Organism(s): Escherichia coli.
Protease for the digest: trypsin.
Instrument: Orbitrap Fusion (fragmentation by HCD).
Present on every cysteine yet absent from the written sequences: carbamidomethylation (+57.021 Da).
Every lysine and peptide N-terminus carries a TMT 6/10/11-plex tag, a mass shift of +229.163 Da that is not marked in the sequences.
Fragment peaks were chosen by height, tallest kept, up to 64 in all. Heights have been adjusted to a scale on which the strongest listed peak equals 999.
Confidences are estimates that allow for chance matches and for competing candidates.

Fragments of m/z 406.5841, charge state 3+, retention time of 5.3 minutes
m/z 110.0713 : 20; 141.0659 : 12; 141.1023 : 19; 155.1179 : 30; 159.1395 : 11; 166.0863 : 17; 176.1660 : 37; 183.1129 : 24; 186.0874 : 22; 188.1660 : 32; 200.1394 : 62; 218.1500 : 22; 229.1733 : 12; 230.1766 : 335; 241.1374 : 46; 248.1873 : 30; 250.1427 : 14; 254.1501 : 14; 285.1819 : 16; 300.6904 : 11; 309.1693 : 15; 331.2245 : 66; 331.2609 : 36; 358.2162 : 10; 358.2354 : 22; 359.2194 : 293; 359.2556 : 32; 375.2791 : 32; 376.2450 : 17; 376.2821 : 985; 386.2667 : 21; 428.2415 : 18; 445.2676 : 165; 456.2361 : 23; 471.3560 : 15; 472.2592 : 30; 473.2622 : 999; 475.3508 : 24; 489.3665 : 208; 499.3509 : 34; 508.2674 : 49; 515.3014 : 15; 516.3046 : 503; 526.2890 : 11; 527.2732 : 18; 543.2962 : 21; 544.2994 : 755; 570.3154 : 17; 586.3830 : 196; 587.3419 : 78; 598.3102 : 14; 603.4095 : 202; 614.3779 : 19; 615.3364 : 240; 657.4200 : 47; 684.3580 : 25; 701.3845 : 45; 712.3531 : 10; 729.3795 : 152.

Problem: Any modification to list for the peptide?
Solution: Modifications to report: none.

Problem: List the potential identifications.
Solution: {"ENAANIK": "99%"}

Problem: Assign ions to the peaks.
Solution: 376.2821 [y1], 489.3665 [y2], 603.4095 [y3], 359.2194 [b1], 473.2622 [b2], 544.2994 [b3], 615.3364 [b4], 729.3795 [b5], 359.2556 [y1-NH3], 471.3560 [y2-H2O], 586.3830 [y3-NH3], 657.4200 [y4-NH3], 456.2361 [b2-NH3], 526.2890 [b3-H2O], 527.2732 [b3-NH3], 598.3102 [b4-NH3], 712.3531 [b5-NH3], 331.2245 [a1], 445.2676 [a2], 516.3046 [a3], 587.3419 [a4], 701.3845 [a5]

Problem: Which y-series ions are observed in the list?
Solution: y1, y2 and y3.